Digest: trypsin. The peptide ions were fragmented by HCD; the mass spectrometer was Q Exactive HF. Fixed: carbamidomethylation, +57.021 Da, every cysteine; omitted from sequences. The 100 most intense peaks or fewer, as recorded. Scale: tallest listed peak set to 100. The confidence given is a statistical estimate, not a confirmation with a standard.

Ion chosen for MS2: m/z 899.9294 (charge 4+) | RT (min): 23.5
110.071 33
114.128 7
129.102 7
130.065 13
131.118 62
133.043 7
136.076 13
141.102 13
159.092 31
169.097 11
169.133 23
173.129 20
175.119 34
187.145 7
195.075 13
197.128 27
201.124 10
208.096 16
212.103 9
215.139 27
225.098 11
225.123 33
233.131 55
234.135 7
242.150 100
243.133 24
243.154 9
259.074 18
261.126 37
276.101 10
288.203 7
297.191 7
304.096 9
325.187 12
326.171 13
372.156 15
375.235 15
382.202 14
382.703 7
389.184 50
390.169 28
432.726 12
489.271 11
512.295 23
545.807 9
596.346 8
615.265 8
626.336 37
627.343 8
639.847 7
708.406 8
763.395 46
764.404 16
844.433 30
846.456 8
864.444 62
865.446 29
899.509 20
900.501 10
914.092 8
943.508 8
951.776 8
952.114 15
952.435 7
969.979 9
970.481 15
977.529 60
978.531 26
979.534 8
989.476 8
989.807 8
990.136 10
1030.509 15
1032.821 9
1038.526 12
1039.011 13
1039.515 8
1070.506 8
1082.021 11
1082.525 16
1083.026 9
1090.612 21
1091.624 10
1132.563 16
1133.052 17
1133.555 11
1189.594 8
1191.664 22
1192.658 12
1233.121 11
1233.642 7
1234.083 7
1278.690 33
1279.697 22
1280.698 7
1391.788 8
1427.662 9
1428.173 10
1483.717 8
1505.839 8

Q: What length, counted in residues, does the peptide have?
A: Peptide length = 30 residues.

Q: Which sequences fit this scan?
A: LQM(ox)LELDNCSLTSHSCWNLSTILTHNHSLR
Conf.: 99%

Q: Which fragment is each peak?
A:
* 110.07 = Imm-H
* 133.04 = Imm-C(cam)
* 159.09 = Imm-W
* 173.13 = internal SL-CO
* 175.12 = y(1)
* 187.15 = internal LT-CO
* 197.13 = internal LT-H2O
* 201.12 = internal SL
* 215.14 = internal LT
* 225.10 = internal SH
* 225.12 = b(2)-NH3
* 233.13 = internal M(ox)L-CO
* 234.14 = internal M(ox)L-CO+i
* 242.15 = b(2)
* 243.13 = internal LE
* 243.15 = b(2)+i
* 261.13 = internal M(ox)L
* 276.10 = internal QM(ox)
* 288.20 = y(2)
* 325.19 = b(3)-CH4SO
* 372.16 = b(3)-NH3
* 375.24 = y(3)
* 382.20 = y(6)^2
* 382.70 = y(6)^2+i
* 389.18 = b(3)
* 390.17 = internal M(ox)LE
* 432.73 = y(7)^2
* 489.27 = y(8)^2
* 512.30 = y(4)
* 545.81 = y(9)^2
* 626.34 = y(5)
* 627.34 = y(5)+i
* 639.85 = y(11)^2
* 763.40 = y(6)
* 764.40 = y(6)+i
* 846.46 = y(14)^2
* 864.44 = y(7)
* 865.45 = y(7)+i
* 951.78 = y(24)^3
* 952.11 = y(24)^3+i
* 969.98 = y(16)^2
* 970.48 = y(16)^2+i
* 977.53 = y(8)
* 978.53 = y(8)+i
* 979.53 = y(8)+2i
* 989.48 = y(25)^3
* 989.81 = y(25)^3+i
* 990.14 = y(25)^3+2i
* 1038.53 = y(17)^2
* 1082.02 = y(18)^2
* 1082.53 = y(18)^2+i
* 1083.03 = y(18)^2+2i
* 1090.61 = y(9)
* 1091.62 = y(9)+i
* 1132.56 = y(19)^2
* 1191.66 = y(10)
* 1192.66 = y(10)+i
* 1278.69 = y(11)
* 1279.70 = y(11)+i
* 1280.70 = y(11)+2i
* 1391.79 = y(12)
* 1483.72 = y(25)^2
* 1505.84 = y(13)

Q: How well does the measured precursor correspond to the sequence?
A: The theoretical m/z is 899.9315, which gives an error of -2.4 ppm.

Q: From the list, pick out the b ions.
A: b2 and b3.